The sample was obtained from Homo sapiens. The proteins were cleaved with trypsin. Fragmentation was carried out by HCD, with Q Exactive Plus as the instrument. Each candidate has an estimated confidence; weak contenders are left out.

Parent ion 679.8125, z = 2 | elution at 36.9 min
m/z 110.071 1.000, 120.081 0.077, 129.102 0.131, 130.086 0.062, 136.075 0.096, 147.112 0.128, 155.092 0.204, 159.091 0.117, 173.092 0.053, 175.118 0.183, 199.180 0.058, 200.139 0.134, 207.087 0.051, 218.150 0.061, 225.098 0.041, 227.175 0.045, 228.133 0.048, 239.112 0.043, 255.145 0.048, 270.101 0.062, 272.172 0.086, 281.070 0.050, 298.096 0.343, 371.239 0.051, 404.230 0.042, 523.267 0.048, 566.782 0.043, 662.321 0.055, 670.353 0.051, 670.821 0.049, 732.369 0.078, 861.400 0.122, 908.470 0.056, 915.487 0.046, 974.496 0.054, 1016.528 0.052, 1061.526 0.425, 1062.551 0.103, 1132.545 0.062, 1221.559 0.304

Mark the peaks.
ion	m/z
y1 +R	175.118
y2 +P	272.172
y3 +V	371.239
y6 +TME	732.369
y8 +IE	974.496
y9 +S	1061.526
y10 +C[Carbamidomethyl]	1221.559
b2 +HC[Carbamidomethyl]	298.096
y2-NH3	255.145
a2	270.101
imm. H	110.071

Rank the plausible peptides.
HC[Carbamidomethyl]SIETMEVPR, 0.99

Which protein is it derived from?
UBX domain-containing protein 10 (UBXN10, Q96LJ8), residues 238 to 248.